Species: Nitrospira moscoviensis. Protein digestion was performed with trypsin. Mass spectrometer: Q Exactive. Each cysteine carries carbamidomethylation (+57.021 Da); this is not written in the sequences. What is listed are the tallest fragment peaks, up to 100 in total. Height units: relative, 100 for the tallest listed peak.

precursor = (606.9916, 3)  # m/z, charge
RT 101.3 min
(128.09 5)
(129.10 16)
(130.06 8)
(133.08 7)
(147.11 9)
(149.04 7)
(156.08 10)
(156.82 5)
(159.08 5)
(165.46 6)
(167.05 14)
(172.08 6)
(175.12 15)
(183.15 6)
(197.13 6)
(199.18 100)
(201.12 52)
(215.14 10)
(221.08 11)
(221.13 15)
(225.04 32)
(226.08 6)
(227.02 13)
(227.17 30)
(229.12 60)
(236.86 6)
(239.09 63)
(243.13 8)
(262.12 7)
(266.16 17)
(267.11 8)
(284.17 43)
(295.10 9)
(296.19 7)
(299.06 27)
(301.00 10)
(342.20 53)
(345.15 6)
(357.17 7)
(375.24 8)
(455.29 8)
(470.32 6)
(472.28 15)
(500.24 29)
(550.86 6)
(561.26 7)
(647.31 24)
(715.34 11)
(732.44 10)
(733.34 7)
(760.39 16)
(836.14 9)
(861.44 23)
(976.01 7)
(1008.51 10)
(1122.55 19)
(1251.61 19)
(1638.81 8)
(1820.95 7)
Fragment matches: 199.18 (a2+), 342.20 (b3+), 284.17 (y2+), 227.17 (b2+), 500.24 (y4+), 647.31 (y5+), 861.44 (y7+), 1251.61 (y10+), 1122.55 (y9+), 266.16 (y2-H2O+), 760.39 (y6+), 129.10 (y1-H2O+), 1008.51 (y8+), 147.11 (y1+), 455.29 (b4+), 357.17 (int. LEN)
Best hit: LLDLLENFTLFSEHK (99%)
Calculated mass: 1817.9564 Da; Error: -1.9 ppm; Organism: Nitrospira moscoviensis; Residues the ladder does not order: S12-E13